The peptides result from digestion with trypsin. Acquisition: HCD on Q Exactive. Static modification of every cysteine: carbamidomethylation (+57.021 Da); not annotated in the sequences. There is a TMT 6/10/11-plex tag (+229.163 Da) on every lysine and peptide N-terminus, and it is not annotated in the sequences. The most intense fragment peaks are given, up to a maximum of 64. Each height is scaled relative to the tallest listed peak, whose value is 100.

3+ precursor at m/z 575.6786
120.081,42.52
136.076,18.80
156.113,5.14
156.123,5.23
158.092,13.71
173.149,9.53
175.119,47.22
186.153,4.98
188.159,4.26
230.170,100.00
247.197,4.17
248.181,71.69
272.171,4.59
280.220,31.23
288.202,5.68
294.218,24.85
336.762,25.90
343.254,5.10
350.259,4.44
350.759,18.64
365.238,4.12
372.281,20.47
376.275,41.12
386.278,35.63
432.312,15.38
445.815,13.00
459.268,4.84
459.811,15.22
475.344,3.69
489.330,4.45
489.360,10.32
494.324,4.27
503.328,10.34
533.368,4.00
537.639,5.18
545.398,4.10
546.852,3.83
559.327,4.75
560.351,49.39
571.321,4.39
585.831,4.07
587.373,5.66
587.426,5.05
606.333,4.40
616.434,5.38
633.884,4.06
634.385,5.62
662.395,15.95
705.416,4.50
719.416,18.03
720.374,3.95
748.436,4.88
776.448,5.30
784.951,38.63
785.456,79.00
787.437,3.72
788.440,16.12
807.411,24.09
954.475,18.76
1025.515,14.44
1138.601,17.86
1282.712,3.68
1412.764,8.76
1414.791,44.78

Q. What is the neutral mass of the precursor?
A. Computed: 1724.014 Da. Method: (m/z − 1.00728) × 3.

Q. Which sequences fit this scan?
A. KLAFSNFGNLR
Probability correct: 99%

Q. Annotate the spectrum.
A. 120.081 = immonium F; 158.092 = y1-NH3; 175.119 = y1; 230.170 = tag ion; 288.202 = y2; 294.218 = b1^2+; 350.759 = b2^2+; 386.278 = b3^2+; 459.268 = y4; 459.811 = b4^2+; 494.324 = b5-H2O^2+; 503.328 = b5^2+; 560.351 = b6^2+; 587.426 = b1; 606.333 = y5; 633.884 = b7^2+; 634.385 = b7^2+ isotope; 662.395 = b8^2+; 719.416 = b9^2+; 720.374 = y6; 807.411 = y7; 954.475 = y8; 1025.515 = y9; 1138.601 = y10